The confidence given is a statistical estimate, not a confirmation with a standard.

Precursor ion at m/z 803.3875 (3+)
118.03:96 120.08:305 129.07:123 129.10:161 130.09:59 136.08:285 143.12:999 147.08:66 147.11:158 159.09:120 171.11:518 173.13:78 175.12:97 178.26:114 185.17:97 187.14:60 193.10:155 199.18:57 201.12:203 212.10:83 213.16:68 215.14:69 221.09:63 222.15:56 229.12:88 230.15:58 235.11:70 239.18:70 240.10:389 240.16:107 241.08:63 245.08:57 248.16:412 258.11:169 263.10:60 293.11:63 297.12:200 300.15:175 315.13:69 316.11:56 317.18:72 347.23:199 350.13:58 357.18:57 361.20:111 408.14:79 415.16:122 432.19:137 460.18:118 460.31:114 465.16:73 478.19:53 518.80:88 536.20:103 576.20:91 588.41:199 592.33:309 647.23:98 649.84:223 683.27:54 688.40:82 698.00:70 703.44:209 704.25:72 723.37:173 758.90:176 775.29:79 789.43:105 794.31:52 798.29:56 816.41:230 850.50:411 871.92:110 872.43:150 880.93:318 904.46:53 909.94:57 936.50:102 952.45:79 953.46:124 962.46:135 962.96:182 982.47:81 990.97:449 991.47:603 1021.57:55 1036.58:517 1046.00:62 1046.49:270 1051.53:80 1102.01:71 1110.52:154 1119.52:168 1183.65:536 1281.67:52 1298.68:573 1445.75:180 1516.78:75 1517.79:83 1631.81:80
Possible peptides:
1. AVEQGYEDAFN(+0.98)FWFDKLVTK (confidence 0.99)
PTMs: deamidation on N11
Elemental formula: C114H158N24O34
Monoisotopic mass: 2407.1372 Da
Error: +1.4 ppm
Protein match: Condensin complex subunit 3 (YCG1, Q06680)
Location: 45-64
Order not shown by the fragments: A1-V2
Peak annotations: 147.11: y1, 248.16: y2, 347.23: y3, 460.31: y4, 588.41: y5, 703.44: y6, 850.50: y7, 1036.58: y8, 518.80: y8 2+, 1183.65: y9, 592.33: y9 2+, 1298.68: y10, 649.84: y10 2+, 1445.75: y11, 723.37: y11 2+, 1516.78: y12, 758.90: y12 2+, 1631.81: y13, 816.41: y13 2+, 880.93: y14 2+, 962.46: y15 2+, 990.97: y16 2+, 1119.52: y18 2+, 171.11: b2, 300.15: b3, 129.10: y1-H2O, 130.09: y1-NH3, 230.15: y2-H2O, 222.15: y4-NH3 2+, 871.92: y14-H2O 2+, 953.46: y15-H2O 2+, 982.47: y16-NH3 2+, 1046.00: y17-H2O 2+, 1046.49: y17-NH3 2+, 1110.52: y18-H2O 2+, 143.12: a2, 173.13: internal-VT-CO, 185.17: internal-LV-CO, 193.10: internal-GY-CO, 201.12: internal-VT, 213.16: internal-LV, 221.09: internal-GY, 229.12: internal-VE, 235.11: internal-FN(+0.98)-CO, 240.10: internal-EQ-H2O, 245.08: internal-ED, 258.11: internal-EQ, 263.10: internal-FN(+0.98), 293.11: internal-YE, 297.12: internal-EQG-H2O, 315.13: internal-EQG, 316.11: internal-EDA, 350.13: internal-GYE, 357.18: internal-VEQ, 408.14: internal-YED, 465.16: internal-GYED, 478.19: internal-EQGY, 120.08: F immonium, 136.08: Y immonium, 159.09: W immonium, 872.43: y14-H2O 2+ iso1, 962.96: y15 2+ iso1, 991.47: y16 2+ iso1, 1517.79: y12 iso1

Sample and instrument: The sample was taken from Saccharomyces cerevisiae. Sample details: material: recombinant full-length Sgo1 with condensin holo-complex; treatment: BS3 crosslinking; extract: gel band, GluC then trypsin digest. The protease here was trypsin. MS instrument: Orbitrap Fusion Lumos.